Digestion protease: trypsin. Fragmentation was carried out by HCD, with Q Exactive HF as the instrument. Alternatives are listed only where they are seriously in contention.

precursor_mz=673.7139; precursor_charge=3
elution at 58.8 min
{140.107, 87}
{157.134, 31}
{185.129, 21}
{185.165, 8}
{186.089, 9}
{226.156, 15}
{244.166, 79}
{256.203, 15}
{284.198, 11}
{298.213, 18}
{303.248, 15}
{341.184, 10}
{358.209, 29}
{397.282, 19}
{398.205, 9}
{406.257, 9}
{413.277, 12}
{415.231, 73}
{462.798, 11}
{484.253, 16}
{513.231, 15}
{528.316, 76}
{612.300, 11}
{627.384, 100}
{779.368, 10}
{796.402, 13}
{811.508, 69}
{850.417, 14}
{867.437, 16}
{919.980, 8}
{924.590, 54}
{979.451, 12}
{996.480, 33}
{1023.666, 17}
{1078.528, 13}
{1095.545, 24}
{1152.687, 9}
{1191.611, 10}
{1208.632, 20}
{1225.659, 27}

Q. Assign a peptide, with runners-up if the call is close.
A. ALGQNPTNAEVLK[+56.0262]VLGNPK [0.90]

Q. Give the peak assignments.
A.
627.384	y6
244.166	y2
528.316	y5
415.231	y4
811.508	y7
924.590	y8
996.480	b10
157.134	a2
358.209	y3
1095.545	b11
185.129	b2
1208.632	b12
397.282	int. VLK[+56.0262]
298.213	int. LK[+56.0262]
1023.666	y9
484.253	b5
867.437	b9
513.231	int. PTNAE
226.156	y2-H2O
256.203	int. K[+56.0262]V-CO
850.417	b9-NH3
796.402	b8
1078.528	b11-NH3
979.451	b10-NH3
612.300	int. PTNAEV
284.198	int. K[+56.0262]V
462.798	y8++
341.184	y3-NH3
779.368	b8-NH3
1191.611	b12-NH3
186.089	int. GQ
398.205	y4-NH3
406.257	y7++

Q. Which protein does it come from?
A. Myosin light chain 6B (MYL6B, P14649), residues 95 to 113; it is shared, with other genes numbering 1.

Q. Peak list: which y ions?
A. y2, y3, y4, y5, y6, y7, y8 and y9.

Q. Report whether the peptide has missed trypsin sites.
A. No.

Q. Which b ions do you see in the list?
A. b2, b5, b8, b9, b10, b11 and b12.